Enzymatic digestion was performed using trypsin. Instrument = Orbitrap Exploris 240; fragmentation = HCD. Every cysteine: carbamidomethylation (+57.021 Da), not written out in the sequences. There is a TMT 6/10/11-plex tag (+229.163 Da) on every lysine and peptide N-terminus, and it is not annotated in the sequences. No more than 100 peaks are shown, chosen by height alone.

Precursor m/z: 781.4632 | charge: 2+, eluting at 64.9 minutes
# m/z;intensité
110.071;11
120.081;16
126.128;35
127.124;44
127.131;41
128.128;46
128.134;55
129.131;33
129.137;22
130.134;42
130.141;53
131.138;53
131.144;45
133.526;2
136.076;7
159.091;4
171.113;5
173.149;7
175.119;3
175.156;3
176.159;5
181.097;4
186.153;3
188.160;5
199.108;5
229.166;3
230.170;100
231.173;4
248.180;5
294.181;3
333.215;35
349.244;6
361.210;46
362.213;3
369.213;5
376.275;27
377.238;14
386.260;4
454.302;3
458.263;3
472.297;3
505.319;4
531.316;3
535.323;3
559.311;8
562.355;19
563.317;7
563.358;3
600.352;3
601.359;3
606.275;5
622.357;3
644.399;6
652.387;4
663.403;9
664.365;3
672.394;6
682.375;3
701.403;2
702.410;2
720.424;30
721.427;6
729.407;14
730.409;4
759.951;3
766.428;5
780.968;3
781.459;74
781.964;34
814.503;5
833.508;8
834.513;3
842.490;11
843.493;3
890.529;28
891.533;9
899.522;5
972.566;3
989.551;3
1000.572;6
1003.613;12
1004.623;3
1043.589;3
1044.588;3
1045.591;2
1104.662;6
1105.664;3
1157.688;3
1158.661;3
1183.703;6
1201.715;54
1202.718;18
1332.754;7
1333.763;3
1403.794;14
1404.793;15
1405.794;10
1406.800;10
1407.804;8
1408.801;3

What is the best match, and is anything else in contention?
{"MPTLGLGTWK": 0.99}

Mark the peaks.
| m/z | ion |
|---|---|
| 126.128 | reporter ion |
| 127.124 | reporter ion |
| 127.131 | reporter ion |
| 128.128 | reporter ion |
| 128.134 | reporter ion |
| 129.131 | reporter ion |
| 129.137 | reporter ion |
| 130.134 | reporter ion |
| 130.141 | reporter ion |
| 131.138 | reporter ion |
| 131.144 | reporter ion |
| 159.091 | imm. W |
| 171.113 | internal LG |
| 181.097 | internal PT-H2O |
| 199.108 | internal PT |
| 230.170 | whole tag |
| 231.173 | whole tag isotope |
| 333.215 | a1 |
| 361.210 | b1 |
| 362.213 | b1 isotope |
| 369.213 | internal PTLG |
| 376.275 | y1 |
| 458.263 | b2 |
| 531.316 | a3 |
| 559.311 | b3 |
| 562.355 | y2 |
| 563.358 | y2 isotope |
| 601.359 | y9(2+) |
| 644.399 | a4 |
| 663.403 | y3 |
| 672.394 | b4 |
| 702.410 | y4-H2O |
| 720.424 | y4 |
| 721.427 | y4 isotope |
| 781.459 | precursor(2+) |
| 781.964 | precursor(2+) isotope |
| 833.508 | y5 |
| 834.513 | y5 isotope |
| 890.529 | y6 |
| 891.533 | y6 isotope |
| 899.522 | b7 |
| 1000.572 | b8 |
| 1003.613 | y7 |
| 1004.623 | y7 isotope |
| 1104.662 | y8 |
| 1105.664 | y8 isotope |
| 1183.703 | y9-H2O |
| 1201.715 | y9 |
| 1202.718 | y9 isotope |

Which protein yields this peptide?
Aldo-keto reductase family 1 member B1 (Akr1b1, P45376), residues 13 to 22.

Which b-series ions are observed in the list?
b1, b2, b3, b4, b7 and b8.

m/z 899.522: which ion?
At m/z 899.522: b7, corresponding to the first 7 residues (MPTLGLG), charge 1+.

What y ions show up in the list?
y1, y2, y3, y4, y5, y6, y7, y8 and y9.